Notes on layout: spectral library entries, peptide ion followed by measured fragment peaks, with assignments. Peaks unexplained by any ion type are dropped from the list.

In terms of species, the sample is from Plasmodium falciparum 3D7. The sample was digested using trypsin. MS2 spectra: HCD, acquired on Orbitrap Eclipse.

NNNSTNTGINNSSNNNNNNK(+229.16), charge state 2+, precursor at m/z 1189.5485
```
  212.066;294 (b2-NH3)
  229.093;344 (b2)
  230.170;999 (cleaved tag)
  255.108;60 (int NTG-H2O)
  273.118;61 (int NTG)
  326.109;194 (b3-NH3)
  343.136;75 (b3)
  376.276;395 (y1)
  412.157;95 (b4-H2O)
  413.142;73 (b4-NH3)
  430.168;74 (b4)
  473.293;92 (y2-NH3)
  490.319;321 (y2)
  513.204;58 (b5-H2O)
  604.362;226 (y3)
  718.404;227 (y4)
  815.419;74 (y5-NH3)
  832.450;98 (y5)
  929.463;65 (y6-NH3)
  946.489;94 (y6)
  1043.514;78 (y7-NH3)
  1130.536;58 (y8-NH3)
  1147.565;111 (y8)
  1234.598;66 (y9)
```
Confidence: 0.99